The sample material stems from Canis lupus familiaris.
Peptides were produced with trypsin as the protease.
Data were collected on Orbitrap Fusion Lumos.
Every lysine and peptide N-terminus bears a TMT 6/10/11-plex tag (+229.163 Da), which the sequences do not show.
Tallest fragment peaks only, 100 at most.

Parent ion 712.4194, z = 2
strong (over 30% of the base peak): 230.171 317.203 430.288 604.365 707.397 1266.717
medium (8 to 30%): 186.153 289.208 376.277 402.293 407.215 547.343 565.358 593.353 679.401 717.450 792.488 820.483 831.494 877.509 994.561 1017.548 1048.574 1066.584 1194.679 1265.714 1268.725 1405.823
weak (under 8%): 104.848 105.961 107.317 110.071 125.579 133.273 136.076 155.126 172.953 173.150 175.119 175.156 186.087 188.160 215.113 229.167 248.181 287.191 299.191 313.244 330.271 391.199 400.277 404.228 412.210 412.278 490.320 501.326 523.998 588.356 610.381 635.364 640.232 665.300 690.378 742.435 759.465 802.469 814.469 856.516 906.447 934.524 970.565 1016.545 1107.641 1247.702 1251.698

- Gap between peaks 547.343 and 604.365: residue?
  Here the gap is 57.022, a match for glycine (G) with its residue mass of 57.021.

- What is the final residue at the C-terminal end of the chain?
  Lysine, symbol K.

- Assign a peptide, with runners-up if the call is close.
  1. SLYNLGGNK: secure, 99%

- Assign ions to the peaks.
  y1 376.277, y2 490.320, y3 547.343, y4 604.365, y5 717.450, y6 831.494, y7 994.561, y8 1107.641, b1 317.203, b2 430.288, b3 593.353, b4 707.397, b5 820.483, b6 877.509, b7 934.524, b8 1048.574, y6-NH3 814.469, b2-H2O 412.278, b5-H2O 802.469, a1 289.208, a2 402.293, a3 565.358, a4 679.401, a5 792.488, int. LYN 391.199, imm. Y 136.076, intact tag 230.171

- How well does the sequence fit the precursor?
  Calculation gives m/z 712.4191, hence an error of +0.4 ppm.